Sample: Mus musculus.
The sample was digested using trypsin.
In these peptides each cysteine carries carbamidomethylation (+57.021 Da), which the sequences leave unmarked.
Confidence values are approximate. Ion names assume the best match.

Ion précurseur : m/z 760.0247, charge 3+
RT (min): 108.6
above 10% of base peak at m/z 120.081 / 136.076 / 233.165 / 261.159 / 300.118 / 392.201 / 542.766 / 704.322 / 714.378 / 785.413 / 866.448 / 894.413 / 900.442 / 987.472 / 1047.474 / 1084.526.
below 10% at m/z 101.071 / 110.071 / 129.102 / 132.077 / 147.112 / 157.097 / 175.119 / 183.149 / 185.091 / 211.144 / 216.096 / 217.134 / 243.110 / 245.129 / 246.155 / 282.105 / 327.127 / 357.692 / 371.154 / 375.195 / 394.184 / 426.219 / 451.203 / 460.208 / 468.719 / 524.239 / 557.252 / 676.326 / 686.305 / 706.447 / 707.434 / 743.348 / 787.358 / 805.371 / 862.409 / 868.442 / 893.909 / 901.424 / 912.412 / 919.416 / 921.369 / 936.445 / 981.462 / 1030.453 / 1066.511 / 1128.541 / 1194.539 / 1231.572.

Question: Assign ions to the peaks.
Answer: y(1) +R at 175.119 | y(2) +A at 246.155 | y(3) +E at 375.195 | y(6) +PLE at 714.378 | y(6)²⁺ at 357.692 | y(7) +A at 785.413 | y(8) +D at 900.442 | y(9) +S at 987.472 | y(10) +P at 1084.526 | y(10)²⁺ at 542.766 | b(2) +LP at 211.144 | b(6) at 557.252 | b(7) +F at 704.322 | b(8) +T at 805.371 | b(9) +N at 919.416 | b(10) +Q at 1047.474 | b(11) +F at 1194.539 | y(10)-H2O at 1066.511 | b(7)-H2O at 686.305 | b(8)-H2O at 787.358 | b(10)-NH3 at 1030.453 | a(2) at 183.149 | a(7) at 676.326 | int PS-CO at 157.097 | int PS at 185.091 | int TN at 216.096 | int FP-CO at 217.134 | int NQ at 243.110 | int FP at 245.129 | int PSD-H2O at 282.105 | int PSD at 300.118 | int PSDA at 371.154 | imm(Q) at 101.071 | imm(F) at 120.081

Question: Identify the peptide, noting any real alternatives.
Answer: LPDGSSFTNQFPSDAPLEEAR (0.99)

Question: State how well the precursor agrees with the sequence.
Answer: Referenced to the computed m/z of 760.0256, the error is -1.2 ppm.

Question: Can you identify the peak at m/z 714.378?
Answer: At m/z 714.378 the ion is y(6), which denotes the last 6 residues (PLEEAR), charge 1+.

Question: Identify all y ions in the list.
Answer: y1, y2, y3, y6, y7, y8, y9 and y10.

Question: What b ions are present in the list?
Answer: b2, b6, b7, b8, b9, b10 and b11.